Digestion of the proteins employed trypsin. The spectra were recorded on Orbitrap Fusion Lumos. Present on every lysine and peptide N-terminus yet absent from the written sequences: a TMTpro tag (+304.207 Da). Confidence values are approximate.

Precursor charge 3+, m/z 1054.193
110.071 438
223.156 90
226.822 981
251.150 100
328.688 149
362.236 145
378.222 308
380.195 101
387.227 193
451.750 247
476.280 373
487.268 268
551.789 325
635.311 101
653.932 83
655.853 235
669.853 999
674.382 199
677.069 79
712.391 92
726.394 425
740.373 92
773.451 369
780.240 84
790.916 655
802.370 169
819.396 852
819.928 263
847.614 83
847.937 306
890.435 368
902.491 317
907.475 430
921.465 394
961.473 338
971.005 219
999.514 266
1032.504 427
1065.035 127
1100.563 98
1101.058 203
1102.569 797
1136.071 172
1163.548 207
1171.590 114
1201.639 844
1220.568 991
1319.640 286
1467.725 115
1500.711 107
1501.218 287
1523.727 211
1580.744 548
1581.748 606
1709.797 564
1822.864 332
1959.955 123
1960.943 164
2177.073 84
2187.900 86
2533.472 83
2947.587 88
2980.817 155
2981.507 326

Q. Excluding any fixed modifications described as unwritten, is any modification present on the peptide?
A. None.

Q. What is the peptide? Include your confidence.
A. GNPTVEAEVHLEGGFVGMAAAPSGASTGSR
Estimated probability: 99%

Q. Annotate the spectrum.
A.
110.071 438 imm. H
223.156 90 HL-CO internal
226.822 981 n/a
251.150 100 HL internal
328.688 149 n/a
362.236 145 b1
378.222 308 n/a
380.195 101 HLE internal
387.227 193 n/a
451.750 247 n/a
476.280 373 b2
487.268 268 n/a
551.789 325 n/a
635.311 101 y7
653.932 83 n/a
655.853 235 n/a
669.853 999 b10(2+)
674.382 199 b4
677.069 79 n/a
712.391 92 n/a
726.394 425 b11(2+)
740.373 92 n/a
773.451 369 b5
780.240 84 n/a
790.916 655 b12(2+)
802.370 169 y9-NH3
819.396 852 y9
819.928 263 n/a
847.614 83 n/a
847.937 306 b14(2+)
890.435 368 y10
902.491 317 b6
907.475 430 n/a
921.465 394 b15(2+)
961.473 338 y11
971.005 219 b16(2+)
999.514 266 b17(2+)
1032.504 427 y12
1065.035 127 b18(2+)
1100.563 98 b19(2+)
1101.058 203 b19(2+) iso1
1102.569 797 b8
1136.071 172 b20(2+)
1163.548 207 y13
1171.590 114 b21(2+)
1201.639 844 b9
1220.568 991 y14
1319.640 286 y15
1467.725 115 n/a
1500.711 107 n/a
1501.218 287 n/a
1523.727 211 y17
1580.744 548 y18
1581.748 606 y18 iso1
1709.797 564 y19
1822.864 332 y20
1959.955 123 y21
1960.943 164 y21 iso1
2177.073 84 n/a
2187.900 86 n/a
2533.472 83 n/a
2947.587 88 n/a
2980.817 155 n/a
2981.507 326 n/a

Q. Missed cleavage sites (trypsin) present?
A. The peptide contains none.

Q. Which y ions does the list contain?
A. y7, y9, y10, y11, y12, y13, y14, y15, y17, y18, y19, y20 and y21.